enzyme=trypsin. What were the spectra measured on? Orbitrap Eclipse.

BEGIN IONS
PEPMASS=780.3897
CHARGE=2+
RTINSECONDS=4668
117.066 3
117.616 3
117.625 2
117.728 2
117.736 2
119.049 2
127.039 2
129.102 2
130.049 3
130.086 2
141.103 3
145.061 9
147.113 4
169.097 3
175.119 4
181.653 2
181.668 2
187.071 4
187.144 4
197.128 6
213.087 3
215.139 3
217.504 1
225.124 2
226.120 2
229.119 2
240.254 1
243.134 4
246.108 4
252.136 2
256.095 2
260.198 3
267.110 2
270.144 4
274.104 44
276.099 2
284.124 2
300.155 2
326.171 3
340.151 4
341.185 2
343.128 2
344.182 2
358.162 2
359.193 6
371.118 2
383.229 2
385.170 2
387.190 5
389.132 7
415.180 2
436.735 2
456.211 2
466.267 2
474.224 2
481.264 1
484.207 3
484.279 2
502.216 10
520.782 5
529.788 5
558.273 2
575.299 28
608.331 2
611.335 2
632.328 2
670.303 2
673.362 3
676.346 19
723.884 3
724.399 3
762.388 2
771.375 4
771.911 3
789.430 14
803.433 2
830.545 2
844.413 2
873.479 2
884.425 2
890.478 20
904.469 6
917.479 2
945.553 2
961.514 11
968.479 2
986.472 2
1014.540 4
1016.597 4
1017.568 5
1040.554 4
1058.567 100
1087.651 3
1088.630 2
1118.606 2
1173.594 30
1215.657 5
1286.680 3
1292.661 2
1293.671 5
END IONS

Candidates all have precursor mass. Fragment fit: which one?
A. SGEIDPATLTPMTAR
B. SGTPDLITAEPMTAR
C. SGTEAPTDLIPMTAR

A. Match counts for b and y ions: 16 for A, 4 for B and 4 for C.

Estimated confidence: 99%
What each peak is:
a2: 117.066
int PA-CO: 141.103
b2: 145.061
int PA: 169.097
y1: 175.119
int GE: 187.071
int TL-CO: 187.144
int TL-H2O: 197.128
int DP: 213.087
int TL: 215.139
int EI-H2O: 225.124
int ID: 229.119
int EI: 243.134
a3: 246.108
int PAT-H2O: 252.136
b3-H2O: 256.095
int PAT: 270.144
b3: 274.104
int DPA: 284.124
int GEI: 300.155
int IDP: 326.171
int EID-H2O: 340.151
int EID: 358.162
a4: 359.193
int PATL: 383.229
int DPAT: 385.170
b4: 387.190
int GEID: 415.180
y8-H2O^2: 436.735
a5: 474.224
y9^2: 481.264
b5-H2O: 484.207
int PATLT: 484.279
b5: 502.216
y10-H2O^2: 520.782
y10^2: 529.788
y5-NH3: 558.273
y5: 575.299
b7: 670.303
y6: 676.346
y7: 789.430
y8: 890.478
y9: 961.514
y10-H2O: 1040.554
y10: 1058.567
y11: 1173.594
y12: 1286.680